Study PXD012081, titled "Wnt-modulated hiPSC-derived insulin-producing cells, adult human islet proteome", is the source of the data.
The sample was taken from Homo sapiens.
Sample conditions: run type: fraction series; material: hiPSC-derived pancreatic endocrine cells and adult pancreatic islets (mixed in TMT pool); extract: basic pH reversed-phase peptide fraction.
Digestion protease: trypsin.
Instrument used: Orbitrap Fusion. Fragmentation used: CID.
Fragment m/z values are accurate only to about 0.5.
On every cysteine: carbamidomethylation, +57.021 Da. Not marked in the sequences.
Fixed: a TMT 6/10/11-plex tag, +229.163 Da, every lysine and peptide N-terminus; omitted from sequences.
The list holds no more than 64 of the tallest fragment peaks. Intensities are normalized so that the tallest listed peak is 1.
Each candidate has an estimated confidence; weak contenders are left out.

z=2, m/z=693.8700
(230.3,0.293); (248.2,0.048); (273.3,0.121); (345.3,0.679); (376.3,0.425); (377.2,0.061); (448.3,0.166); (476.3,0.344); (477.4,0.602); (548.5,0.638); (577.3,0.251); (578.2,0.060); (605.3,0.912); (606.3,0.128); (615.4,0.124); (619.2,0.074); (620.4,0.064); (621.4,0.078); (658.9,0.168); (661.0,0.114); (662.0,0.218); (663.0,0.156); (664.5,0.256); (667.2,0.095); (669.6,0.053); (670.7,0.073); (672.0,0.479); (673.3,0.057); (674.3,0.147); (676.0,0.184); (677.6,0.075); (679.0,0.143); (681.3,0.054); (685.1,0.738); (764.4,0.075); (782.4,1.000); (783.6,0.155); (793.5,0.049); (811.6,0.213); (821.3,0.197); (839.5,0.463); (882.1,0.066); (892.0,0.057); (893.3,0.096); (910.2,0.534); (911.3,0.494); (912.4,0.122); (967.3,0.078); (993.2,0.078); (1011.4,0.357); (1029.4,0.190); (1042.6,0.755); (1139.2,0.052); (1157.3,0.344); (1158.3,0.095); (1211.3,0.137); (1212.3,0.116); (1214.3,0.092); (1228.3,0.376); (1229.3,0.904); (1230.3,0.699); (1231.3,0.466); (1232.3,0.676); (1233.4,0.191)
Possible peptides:
- DMESFATK | confident, 99%
Modifications: only the fixed ones
Chemical formula: C55[13C]8H101N11[15N]2O19S
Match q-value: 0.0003
Source protein: Origin recognition complex subunit 3 (ORC3, Q9UBD5)
Species: Homo sapiens
Precursor neutral mass: 1385.725 Da
Interpreted peaks: 345.3 b1, 376.3 y1, 377.2 y1 isotope, 448.3 a2, 476.3 b2, 477.4 y2, 548.5 y3, 577.3 a3, 605.3 b3, 606.3 b3 isotope, 674.3 b4-H2O, 677.6 y4-H2O, 685.1 precursor-H2O++, 764.4 y5-H2O, 782.4 y5, 821.3 b5-H2O, 839.5 b5, 910.2 b6, 1011.4 b7, 1042.6 y7